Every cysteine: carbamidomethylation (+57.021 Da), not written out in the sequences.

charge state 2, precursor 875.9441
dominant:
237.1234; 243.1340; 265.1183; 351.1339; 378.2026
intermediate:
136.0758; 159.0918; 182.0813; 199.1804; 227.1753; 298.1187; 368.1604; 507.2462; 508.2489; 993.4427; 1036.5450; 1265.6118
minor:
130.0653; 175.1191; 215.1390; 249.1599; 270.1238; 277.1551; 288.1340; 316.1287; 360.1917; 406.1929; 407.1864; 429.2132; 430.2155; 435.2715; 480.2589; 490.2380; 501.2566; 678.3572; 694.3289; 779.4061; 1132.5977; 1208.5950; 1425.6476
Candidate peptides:
#1 LIVCGGDGSLTGADLFR - near certain
Modified residues: only the fixed ones | Calculated mass: 1749.8720 Da | Precursor mass error: +1.0 ppm | Intensity explained: 16% | Bonds covered: 9 of 16 | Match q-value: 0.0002 | Source protein: ATP-dependent 6-phosphofructokinase subunit beta (PFK2, P16862) | Neutral mass: 1749.874 Da | Order taken from the database: G6-D7, G8-L10, G12-D14, L15-F16
Matched peaks:
175.1191  y1
199.1804  a2
227.1753  b2
435.2715  y3
678.3572  y6
779.4061  y7
1036.5450  y10
1208.5950  y12
1265.6118  y13
1425.6476  y14

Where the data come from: The material is from Saccharomyces cerevisiae. The study asks how glucose availability, via the Ras-cAMP-PKA pathway, regulates histone H3K4 trimethylation through phosphorylation of the demethylase Jhd2 by the PKA subunit Tpk2. Affinity purification-mass spectrometry of tagged Jhd2 and Tpk2 from yeast was used to find interacting proteins and to map Jhd2 phosphorylation sites (S321, S340). Sample conditions: material: affinity-purified protein complexes from cell lysate; medium: YPD rich medium; time: grown to OD600 1.0; extract: anti-FLAG or IgG bead affinity purification, on-bead trypsin digest. The digest was prepared with trypsin. Fragmentation by HCD; spectra measured on Q Exactive HF.